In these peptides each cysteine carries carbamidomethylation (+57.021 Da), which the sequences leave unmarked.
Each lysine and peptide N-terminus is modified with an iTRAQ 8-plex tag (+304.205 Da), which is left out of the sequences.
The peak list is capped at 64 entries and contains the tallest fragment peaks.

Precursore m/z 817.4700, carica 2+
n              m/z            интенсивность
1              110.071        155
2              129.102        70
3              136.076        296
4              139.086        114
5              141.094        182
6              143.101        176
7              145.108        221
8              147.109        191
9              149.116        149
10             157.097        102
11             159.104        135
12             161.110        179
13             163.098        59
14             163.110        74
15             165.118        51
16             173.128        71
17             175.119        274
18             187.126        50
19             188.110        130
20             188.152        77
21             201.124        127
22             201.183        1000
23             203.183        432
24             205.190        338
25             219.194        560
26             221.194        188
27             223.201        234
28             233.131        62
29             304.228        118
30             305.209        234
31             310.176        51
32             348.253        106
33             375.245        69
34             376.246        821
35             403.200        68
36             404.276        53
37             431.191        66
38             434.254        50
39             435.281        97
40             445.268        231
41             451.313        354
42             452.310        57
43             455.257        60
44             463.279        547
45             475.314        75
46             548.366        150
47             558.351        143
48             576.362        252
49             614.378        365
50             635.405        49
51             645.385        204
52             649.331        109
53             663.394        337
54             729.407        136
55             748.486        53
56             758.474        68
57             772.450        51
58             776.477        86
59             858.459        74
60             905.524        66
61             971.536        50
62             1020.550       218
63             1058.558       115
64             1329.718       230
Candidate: ASISLEDYK
Match confidence: 0.99
Chemical formula: C59[13C]14H120N16[15N]2O23; Calculated mass: 1632.9184 Da; Precursor mass error: +4.3 ppm; From protein: acetate--CoA ligase (PTTT1_LOCUS20508, A0A8J9T2C2); Protein's organism: Phaeodactylum tricornutum; Precursor neutral mass: 1632.925 Da; Order taken from the database: none
Assigned peaks:
- y1, 451.31
- y2, 614.38
- y3, 729.41
- y4, 858.46
- y5, 971.54
- y6, 1058.56
- b1, 376.25
- b2, 463.28
- b3, 576.36
- b4, 663.39
- b5, 776.48
- b6, 905.52
- b7, 1020.55
- b2-H2O, 445.27
- b3-H2O, 558.35
- b4-H2O, 645.39
- b5-H2O, 758.47
- a1, 348.25
- a2, 435.28
- a3, 548.37
- a5, 748.49
- SI-CO internal, 173.13
- SI internal, 201.12
- imm Y, 136.08
- whole tag, 305.21

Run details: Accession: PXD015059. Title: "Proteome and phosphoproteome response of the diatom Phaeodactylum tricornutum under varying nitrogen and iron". The sample comes from Phaeodactylum tricornutum. Conditions of this sample: material: cells. The digesting enzyme was trypsin. MS used: LTQ Orbitrap Velos.